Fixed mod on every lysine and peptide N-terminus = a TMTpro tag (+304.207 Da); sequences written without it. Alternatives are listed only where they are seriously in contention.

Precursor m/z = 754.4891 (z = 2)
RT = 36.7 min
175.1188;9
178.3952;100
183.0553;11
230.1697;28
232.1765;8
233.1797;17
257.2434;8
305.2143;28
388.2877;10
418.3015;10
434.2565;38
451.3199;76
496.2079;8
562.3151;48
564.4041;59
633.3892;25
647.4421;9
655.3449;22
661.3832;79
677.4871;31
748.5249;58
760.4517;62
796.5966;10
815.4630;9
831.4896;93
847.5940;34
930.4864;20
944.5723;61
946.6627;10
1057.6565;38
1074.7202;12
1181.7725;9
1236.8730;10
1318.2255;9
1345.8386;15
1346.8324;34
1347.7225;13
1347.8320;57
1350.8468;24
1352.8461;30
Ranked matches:
#1 EQVVAIIK (very strong)
PTMs: only the fixed ones; Molecular formula: C57[13C]14H124N12[15N]4O18; Precursor mass error: +0.4 ppm; Backbone bonds with an ion: 7 of 7; From protein: Alcohol dehydrogenase 4 (ADH4, P10127); Residues: 370-377; Neutral mass: 1506.964 Da; Residues whose order the peaks leave open: none
Assignments: 451.3199 (y1) | 564.4041 (y2) | 677.4871 (y3) | 748.5249 (y4) | 847.5940 (y5) | 946.6627 (y6) | 1074.7202 (y7) | 434.2565 (b1) | 562.3151 (b2) | 661.3832 (b3) | 760.4517 (b4) | 831.4896 (b5) | 944.5723 (b6) | 1057.6565 (b7) | 633.3892 (a3) | 305.2143 (intact tag)

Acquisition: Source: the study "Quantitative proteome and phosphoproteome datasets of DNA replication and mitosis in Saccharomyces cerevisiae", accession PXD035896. Source organism: Saccharomyces cerevisiae. Experimental condition: strain: W303; material: cells; genotype: wild type; medium: YEPD (yeast extract, peptone, glucose); method: TMT isobaric labelling. Enzyme: trypsin. Fragment ions were generated by HCD.